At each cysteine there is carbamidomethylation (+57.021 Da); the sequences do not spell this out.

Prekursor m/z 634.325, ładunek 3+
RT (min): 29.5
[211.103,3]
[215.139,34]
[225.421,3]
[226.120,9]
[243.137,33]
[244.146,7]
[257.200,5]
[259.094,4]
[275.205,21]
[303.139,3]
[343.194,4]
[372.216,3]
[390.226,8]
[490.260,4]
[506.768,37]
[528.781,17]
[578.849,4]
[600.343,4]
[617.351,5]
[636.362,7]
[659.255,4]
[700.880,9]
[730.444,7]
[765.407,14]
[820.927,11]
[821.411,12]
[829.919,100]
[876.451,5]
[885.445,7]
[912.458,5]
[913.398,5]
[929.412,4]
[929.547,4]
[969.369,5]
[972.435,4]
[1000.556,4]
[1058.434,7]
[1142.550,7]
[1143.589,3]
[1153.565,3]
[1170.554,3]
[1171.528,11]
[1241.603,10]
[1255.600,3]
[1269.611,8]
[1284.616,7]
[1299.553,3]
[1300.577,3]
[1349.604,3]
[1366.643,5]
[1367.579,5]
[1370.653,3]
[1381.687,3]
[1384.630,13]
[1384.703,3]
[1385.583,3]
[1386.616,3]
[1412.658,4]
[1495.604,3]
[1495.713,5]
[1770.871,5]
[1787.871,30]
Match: LEEEEDRAQALQVDKK (confidence 99%)
PTMs: none
Chemical formula: C79H133N23O31
Monoisotopic mass: 1899.9538 Da
Bonds covered: 11 of 15
Neutral mass: 1899.953 Da
Residues whose order the peaks leave open: R7-A8, Q9-A10, V13-D14
Peak annotations: 275.205 [y2] | 617.351 [y5] | 730.444 [y6] | 929.547 [y8] | 578.849 [y10++] | 636.362 [y11++] | 700.880 [y12++] | 765.407 [y13++] | 829.919 [y14++] | 1787.871 [y15] | 243.137 [b2] | 972.435 [b8] | 1171.528 [b10] | 1284.616 [b11] | 1412.658 [b12] | 257.200 [y2-H2O] | 600.343 [y5-NH3] | 820.927 [y14-H2O++] | 821.411 [y14-NH3++] | 1770.871 [y15-NH3] | 885.445 [y15-H2O++] | 215.139 [a2] | 259.094 [int EE]

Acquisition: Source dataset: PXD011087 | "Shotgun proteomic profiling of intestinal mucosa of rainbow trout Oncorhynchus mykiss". Material from Oncorhynchus mykiss was analysed. The sample: material: posterior intestinal mucosa; treatment: Yersinia ruckeri biotype 1 (CSF007-82) bath exposure; time: 3 days post exposure; extract: FASP tryptic digest. The proteins had been digested by trypsin. Which instrument? TripleTOF 5600.